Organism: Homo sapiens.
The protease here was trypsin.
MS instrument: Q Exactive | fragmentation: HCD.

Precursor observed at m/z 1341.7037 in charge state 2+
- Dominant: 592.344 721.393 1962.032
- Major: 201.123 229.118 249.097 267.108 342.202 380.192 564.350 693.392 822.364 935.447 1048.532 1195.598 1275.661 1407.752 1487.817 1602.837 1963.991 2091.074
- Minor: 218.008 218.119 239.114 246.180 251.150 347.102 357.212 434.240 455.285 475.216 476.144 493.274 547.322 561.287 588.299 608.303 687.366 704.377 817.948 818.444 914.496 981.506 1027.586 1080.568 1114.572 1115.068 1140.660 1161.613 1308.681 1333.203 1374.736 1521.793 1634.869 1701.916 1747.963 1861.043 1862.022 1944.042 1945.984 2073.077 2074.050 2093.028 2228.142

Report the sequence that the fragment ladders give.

With a charge of 2+, the precursor at m/z 1341.7037 amounts to 2681.393 Da as a neutral molecule.

Take water plus a proton (19.018) as the start and read the y series from the C-terminus:
y2 246.180: +227.162 = a gap consistent with K + V
y(n) 561.287: +315.107 = a gap consistent with E + W
y(n) 822.364: +261.077 = a gap consistent with C(+57.02) + T, or M(+15.99) + N
y(n) 935.447: +113.083 = L/I
y(n) 1048.532: +113.085 = L/I
y(n) 1161.613: +113.081 = L/I
y(n) 1275.661: +114.048 = N
y(n) 1374.736: +99.075 = V
y(n) 1487.817: +113.081 = L/I
y(n) 1602.837: +115.020 = D
y(n) 1701.916: +99.079 = V
y(n) 1962.032: +260.116 = a gap consistent with L/I + M(+15.99), or P + Y
y(n) 2091.074: +129.042 = E
y(n) 2228.142: +137.068 = H
What is left from the last y ion to MH+: 454.26 = residues not identified by this step

b series from the N-terminal end, starting value H+ (1.007):
b2 229.118: +228.111 = a gap consistent with D + L/I, or E + V, or M + P
b3 342.202: +113.084 = L/I
b4 455.285: +113.083 = L/I
b5 592.344: +137.059 = H
b6 721.393: +129.049 = E
b7 818.444: +97.051 = P
b8 981.506: +163.062 = Y
b9 1080.568: +99.062 = V
b10 1195.598: +115.030 = D
b11 1308.681: +113.083 = L/I
b12 1407.752: +99.071 = V
b13 1521.793: +114.041 = N
b14 1634.869: +113.076 = L/I
b15 1747.963: +113.094 = L/I
b16 1861.043: +113.080 = L/I

What the steps support is <gap 228.111>LLHEPYVDLVNLLL<gap 261.077><gap 315.107><gap 227.162>; they leave the rest open. L is written for L/I.

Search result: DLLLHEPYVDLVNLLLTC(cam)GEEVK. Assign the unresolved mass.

Gap 228.111 -> DL (228.111)
Gap 261.077 -> TC(cam) (261.078)
Gap 315.107 -> GEE (315.107)
Gap 227.162 -> VK (227.163)
Its calculated mass is 2681.399 Da, and the precursor gives 2681.393.

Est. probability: 99%
Fragment matches: 201.123 a2, 229.118 b2, 239.114 int HE-CO, 246.180 y2, 249.097 int HE-H2O, 251.150 int LH, 267.108 int HE, 342.202 b3, 347.102 int C(cam)GE, 357.212 y3-H2O, 380.192 int LHE, 455.285 b4, 475.216 int PYVD, 476.144 int C(cam)GEE, 493.274 int LLHE, 561.287 y5, 564.350 a5, 588.299 int PYVDL, 592.344 b5, 687.366 int PYVDLV, 693.392 a6, 704.377 b12(2+), 721.393 b6, 817.948 b14(2+), 818.444 b7, 822.364 y7, 935.447 y8, 981.506 b8, 1048.532 y9, 1080.568 b9, 1114.572 y19(2+), 1115.068 y19(2+) 13C, 1161.613 y10, 1195.598 b10, 1275.661 y11, 1308.681 b11, 1333.203 prec-NH3(2+), 1374.736 y12, 1407.752 b12, 1487.817 y13, 1521.793 b13, 1602.837 y14, 1634.869 b14, 1701.916 y15, 1747.963 b15, 1861.043 b16, 1944.042 y17-H2O, 1962.032 y17, 2073.077 y18-H2O, 2074.050 y18-NH3, 2091.074 y18, 2228.142 y19